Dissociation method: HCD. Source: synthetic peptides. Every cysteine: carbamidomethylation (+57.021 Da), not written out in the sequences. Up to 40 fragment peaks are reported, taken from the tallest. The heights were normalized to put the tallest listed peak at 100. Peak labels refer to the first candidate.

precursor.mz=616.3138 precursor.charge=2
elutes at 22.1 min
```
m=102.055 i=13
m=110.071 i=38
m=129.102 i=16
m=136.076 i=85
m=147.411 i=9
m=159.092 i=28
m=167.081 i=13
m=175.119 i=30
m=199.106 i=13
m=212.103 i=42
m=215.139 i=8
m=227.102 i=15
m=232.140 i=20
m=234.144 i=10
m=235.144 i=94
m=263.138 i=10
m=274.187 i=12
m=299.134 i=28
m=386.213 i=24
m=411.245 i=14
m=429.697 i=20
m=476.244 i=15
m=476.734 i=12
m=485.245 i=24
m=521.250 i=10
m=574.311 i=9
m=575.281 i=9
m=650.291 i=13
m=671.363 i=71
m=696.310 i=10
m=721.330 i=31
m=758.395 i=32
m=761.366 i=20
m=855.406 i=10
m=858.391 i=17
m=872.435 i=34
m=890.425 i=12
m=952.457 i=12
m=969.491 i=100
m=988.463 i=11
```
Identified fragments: imm. H (110.071), imm. Y (136.076), y1+ (175.119), internal-PN (212.103), a2+ (235.144), b2+ (263.138), y2+ (274.187), internal-PNS (299.134), y3+ (411.245), y8-H2O++ (476.244), y8-NH3++ (476.734), y8++ (485.245), y4+ (574.311), y5+ (671.363), internal-PNSPYH (696.310), y6+ (758.395), y7-NH3+ (855.406), y7+ (872.435), y8-NH3+ (952.457), y8+ (969.491)
Possible identities:
* YVPNSPYHVR (confidence 0.99)
PTMs: none
Elemental formula: C57H82N16O15
Theoretical neutral mass: 1230.6146 Da
Precursor error: -1.2 ppm
Cleavages seen: 8 of 9
Measured neutral mass: 1230.613 Da